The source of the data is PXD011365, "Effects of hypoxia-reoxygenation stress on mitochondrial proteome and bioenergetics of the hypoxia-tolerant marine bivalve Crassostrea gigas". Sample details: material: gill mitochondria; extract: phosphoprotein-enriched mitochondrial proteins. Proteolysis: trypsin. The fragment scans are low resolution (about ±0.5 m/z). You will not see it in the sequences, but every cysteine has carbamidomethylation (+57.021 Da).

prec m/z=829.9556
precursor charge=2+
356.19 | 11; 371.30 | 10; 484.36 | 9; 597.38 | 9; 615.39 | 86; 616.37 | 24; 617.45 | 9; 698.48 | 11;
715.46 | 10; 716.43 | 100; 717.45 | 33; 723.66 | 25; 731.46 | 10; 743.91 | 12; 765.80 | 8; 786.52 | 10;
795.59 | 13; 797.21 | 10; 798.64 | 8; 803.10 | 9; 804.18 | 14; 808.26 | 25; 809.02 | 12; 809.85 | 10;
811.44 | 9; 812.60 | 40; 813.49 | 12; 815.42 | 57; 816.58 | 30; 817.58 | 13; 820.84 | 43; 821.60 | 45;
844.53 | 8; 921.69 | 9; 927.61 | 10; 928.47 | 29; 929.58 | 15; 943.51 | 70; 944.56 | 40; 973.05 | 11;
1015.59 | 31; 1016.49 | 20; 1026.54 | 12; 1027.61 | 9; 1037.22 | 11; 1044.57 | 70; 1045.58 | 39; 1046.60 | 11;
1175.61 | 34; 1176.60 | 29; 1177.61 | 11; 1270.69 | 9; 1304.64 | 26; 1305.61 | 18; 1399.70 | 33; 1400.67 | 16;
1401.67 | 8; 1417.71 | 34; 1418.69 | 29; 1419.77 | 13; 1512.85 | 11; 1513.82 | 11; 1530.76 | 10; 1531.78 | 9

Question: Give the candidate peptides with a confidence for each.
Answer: KILECSLVTPEELK (0.99)

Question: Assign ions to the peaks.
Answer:
| m/z | ion |
|---|---|
| 371.30 | y_3-H2O |
| 484.36 | b_4 |
| 597.38 | y_5-H2O |
| 615.39 | y_5 |
| 716.43 | y_6 |
| 717.45 | y_6 isotope |
| 731.46 | b_6 |
| 815.42 | y_7 |
| 816.58 | y_7 isotope |
| 820.84 | precursor-H2O++ |
| 844.53 | b_7 |
| 928.47 | y_8 |
| 929.58 | y_8 isotope |
| 943.51 | b_8 |
| 944.56 | b_8 isotope |
| 1015.59 | y_9 |
| 1016.49 | y_9 isotope |
| 1026.54 | b_9-H2O |
| 1027.61 | b_9-H2O isotope |
| 1044.57 | b_9 |
| 1045.58 | b_9 isotope |
| 1175.61 | y_10 |
| 1176.60 | y_10 isotope |
| 1270.69 | b_11 |
| 1304.64 | y_11 |
| 1305.61 | y_11 isotope |
| 1399.70 | b_12 |
| 1417.71 | y_12 |
| 1418.69 | y_12 isotope |
| 1512.85 | b_13 |
| 1513.82 | b_13 isotope |
| 1530.76 | y_13 |
| 1531.78 | y_13 isotope |

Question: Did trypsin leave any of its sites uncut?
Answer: The sequence shows 1: after K1.

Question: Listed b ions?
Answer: b4, b6, b7, b8, b9, b11, b12 and b13.

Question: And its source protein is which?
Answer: pyruvate dehydrogenase (acetyl-transferring) (CGI_10027648, K1Q4Q8), residues 256 to 269 (other genes whose proteins hold it: 1).